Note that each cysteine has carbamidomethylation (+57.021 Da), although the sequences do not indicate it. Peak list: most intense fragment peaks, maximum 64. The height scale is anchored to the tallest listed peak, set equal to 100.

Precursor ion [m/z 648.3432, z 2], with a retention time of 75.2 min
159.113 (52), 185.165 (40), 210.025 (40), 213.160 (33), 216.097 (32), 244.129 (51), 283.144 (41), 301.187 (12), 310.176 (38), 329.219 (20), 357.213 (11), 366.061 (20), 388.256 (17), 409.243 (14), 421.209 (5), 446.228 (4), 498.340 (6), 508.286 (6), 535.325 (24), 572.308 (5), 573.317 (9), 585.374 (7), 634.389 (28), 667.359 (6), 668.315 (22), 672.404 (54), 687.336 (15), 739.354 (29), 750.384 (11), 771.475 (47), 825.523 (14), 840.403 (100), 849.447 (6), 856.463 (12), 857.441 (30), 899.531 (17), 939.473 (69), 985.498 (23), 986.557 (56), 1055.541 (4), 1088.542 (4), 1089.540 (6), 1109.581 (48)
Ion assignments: 159.113 -> a2, 244.129 -> b3, 329.219 -> a4, 357.213 -> b4, 508.286 -> y4, 668.315 -> y5, 739.354 -> y6, 840.403 -> y7, 939.473 -> y8, 1109.581 -> y10
Sequence: SVGLVTACLYGR (99%)
PTMs: only the fixed ones
Error: +1.1 ppm
Share of listed intensity explained: 38%
Backbone bonds with an ion: 7 of 11
Protein: Biotinidase-like (LOC123730898, A0ABM3E298)
Taxon: Salmo salar
Precursor neutral mass: 1294.672 Da
Termini: one end was not made by the enzyme
Order taken from the database: S1-V2, L9-R12

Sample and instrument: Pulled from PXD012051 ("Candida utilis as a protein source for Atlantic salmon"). Sample source (organism): Salmo salar. The sample: material: blood plasma. Digestion of the proteins employed trypsin. The experiment used Q Exactive as its mass spectrometer.